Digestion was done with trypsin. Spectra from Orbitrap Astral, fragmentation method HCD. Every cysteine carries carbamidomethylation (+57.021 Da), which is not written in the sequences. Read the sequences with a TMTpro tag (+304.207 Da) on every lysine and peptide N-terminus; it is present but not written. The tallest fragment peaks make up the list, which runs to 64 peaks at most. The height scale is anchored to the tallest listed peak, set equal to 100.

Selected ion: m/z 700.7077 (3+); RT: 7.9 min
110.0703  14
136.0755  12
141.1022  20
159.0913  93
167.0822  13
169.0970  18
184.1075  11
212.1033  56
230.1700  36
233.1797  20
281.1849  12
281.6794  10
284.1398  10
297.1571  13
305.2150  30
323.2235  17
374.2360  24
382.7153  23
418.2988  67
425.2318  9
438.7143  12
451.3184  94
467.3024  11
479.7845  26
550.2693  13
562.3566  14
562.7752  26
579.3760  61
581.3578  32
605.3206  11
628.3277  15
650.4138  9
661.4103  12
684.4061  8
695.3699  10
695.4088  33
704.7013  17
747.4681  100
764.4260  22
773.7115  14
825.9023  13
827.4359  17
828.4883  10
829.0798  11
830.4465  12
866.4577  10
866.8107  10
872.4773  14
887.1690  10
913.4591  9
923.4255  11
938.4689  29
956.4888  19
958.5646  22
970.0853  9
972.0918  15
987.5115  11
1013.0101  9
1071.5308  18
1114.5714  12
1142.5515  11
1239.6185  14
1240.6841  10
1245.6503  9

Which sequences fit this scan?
{"IYNCTWPNPAQK": "99%"}

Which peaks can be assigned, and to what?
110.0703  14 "none"
136.0755  12 "imm(Y)"
141.1022  20 "PA-CO internal"
159.0913  93 "imm(W)"
167.0822  13 "none"
169.0970  18 "PA internal"
184.1075  11 "PN-CO internal"
212.1033  56 "PN internal"
230.1700  36 "none"
233.1797  20 "none"
281.1849  12 "none"
281.6794  10 "y2-NH3++"
284.1398  10 "WP internal"
297.1571  13 "PAQ internal"
305.2150  30 "tag ion"
323.2235  17 "none"
374.2360  24 "y4++"
382.7153  23 "none"
418.2988  67 "b1"
425.2318  9 "none"
438.7143  12 "none"
451.3184  94 "y1"
467.3024  11 "none"
479.7845  26 "y6++"
550.2693  13 "none"
562.3566  14 "y2-NH3"
562.7752  26 "none"
579.3760  61 "y2"
581.3578  32 "b2"
605.3206  11 "none"
628.3277  15 "none"
650.4138  9 "y3"
661.4103  12 "none"
684.4061  8 "none"
695.3699  10 "none"
695.4088  33 "b3"
704.7013  17 "none"
747.4681  100 "y4"
764.4260  22 "none"
773.7115  14 "none"
825.9023  13 "none"
827.4359  17 "none"
828.4883  10 "none"
829.0798  11 "none"
830.4465  12 "none"
866.4577  10 "none"
866.8107  10 "none"
872.4773  14 "none"
887.1690  10 "none"
913.4591  9 "none"
923.4255  11 "none"
938.4689  29 "b5-H2O"
956.4888  19 "b5"
958.5646  22 "y6"
970.0853  9 "none"
972.0918  15 "none"
987.5115  11 "none"
1013.0101  9 "none"
1071.5308  18 "none"
1114.5714  12 "a6"
1142.5515  11 "b6"
1239.6185  14 "b7"
1240.6841  10 "none"
1245.6503  9 "none"

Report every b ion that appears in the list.
b1, b2, b3, b5, b6 and b7.

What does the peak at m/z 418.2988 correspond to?
Peak m/z 418.2988 -> b1: the first residue (I), charge 1+.

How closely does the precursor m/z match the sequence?
We calculate m/z 700.7113, so the error is -5.1 ppm.